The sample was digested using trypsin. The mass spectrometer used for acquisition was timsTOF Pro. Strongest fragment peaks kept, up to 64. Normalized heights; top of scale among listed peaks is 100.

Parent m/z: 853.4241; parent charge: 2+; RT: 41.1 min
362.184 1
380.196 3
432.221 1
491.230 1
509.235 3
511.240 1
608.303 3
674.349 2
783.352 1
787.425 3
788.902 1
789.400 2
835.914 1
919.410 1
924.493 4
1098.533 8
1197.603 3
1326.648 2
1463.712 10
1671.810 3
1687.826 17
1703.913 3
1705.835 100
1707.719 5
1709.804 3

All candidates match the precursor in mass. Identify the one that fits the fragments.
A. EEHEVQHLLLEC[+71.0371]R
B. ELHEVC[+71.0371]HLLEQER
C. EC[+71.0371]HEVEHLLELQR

Selected: B, ELHEVC[+71.0371]HLLEQER. Count of matched b and y ions: 1 for A, 13 for B and 1 for C.

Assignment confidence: confident
Peak labels:
p	1705.835
y11	1463.712
y8	1098.533
y7	924.493
b5	608.303
y6	787.425
b4	509.235
y9	1197.603
b3	380.196
y5	674.349
y12^2 M+1	789.400
y10	1326.648
b3-H2O	362.184
y3	432.221
y12^2	788.902
b7	919.410
b4-H2O	491.230